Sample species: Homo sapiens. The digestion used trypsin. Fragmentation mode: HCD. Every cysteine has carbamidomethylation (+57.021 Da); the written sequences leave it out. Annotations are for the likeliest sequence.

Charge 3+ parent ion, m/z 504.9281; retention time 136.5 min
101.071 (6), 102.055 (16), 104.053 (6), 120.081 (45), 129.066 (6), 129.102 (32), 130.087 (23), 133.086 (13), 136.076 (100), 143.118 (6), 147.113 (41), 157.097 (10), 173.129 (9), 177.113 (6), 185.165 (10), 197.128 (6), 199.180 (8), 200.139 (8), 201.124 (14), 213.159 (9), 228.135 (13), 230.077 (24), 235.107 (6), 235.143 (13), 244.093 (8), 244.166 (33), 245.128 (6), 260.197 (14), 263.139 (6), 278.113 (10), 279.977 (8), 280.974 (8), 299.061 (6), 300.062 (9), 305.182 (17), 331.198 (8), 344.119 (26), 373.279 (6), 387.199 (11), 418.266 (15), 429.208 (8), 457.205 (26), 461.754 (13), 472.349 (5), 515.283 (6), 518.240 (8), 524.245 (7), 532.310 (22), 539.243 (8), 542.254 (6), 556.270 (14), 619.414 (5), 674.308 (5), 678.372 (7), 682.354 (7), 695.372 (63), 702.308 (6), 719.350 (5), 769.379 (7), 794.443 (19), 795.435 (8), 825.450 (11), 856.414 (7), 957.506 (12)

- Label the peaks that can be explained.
  y1-H2O (129.102) | y1-NH3 (130.087) | imm Y (136.076) | y1 (147.113) | internal-LV-CO (185.165) | internal-NL-CO (200.139) | y4-NH3^2+ (201.124) | internal-LV (213.159) | internal-NL (228.135) | b2 (230.077) | internal-VY-CO (235.143) | internal-VY (263.139) | internal-YN (278.113) | y3 (305.182) | b3 (344.119) | y4 (418.266) | a4 (429.208) | b4 (457.205) | y5-NH3 (515.283) | y5 (532.310) | b5-NH3 (539.243) | b5 (556.270) | y6 (695.372) | b6-NH3 (702.308) | y7 (794.443) | y8 (957.506)

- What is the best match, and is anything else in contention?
  - NDNLVYVYNLGTK, probability 99%

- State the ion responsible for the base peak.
  m/z 136.076 is identified as imm Y, representing the immonium ion of tyrosine.

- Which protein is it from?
  Laminin subunit alpha-4 (LAMA4, Q16363), residues 901 to 913.

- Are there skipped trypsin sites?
  None were missed.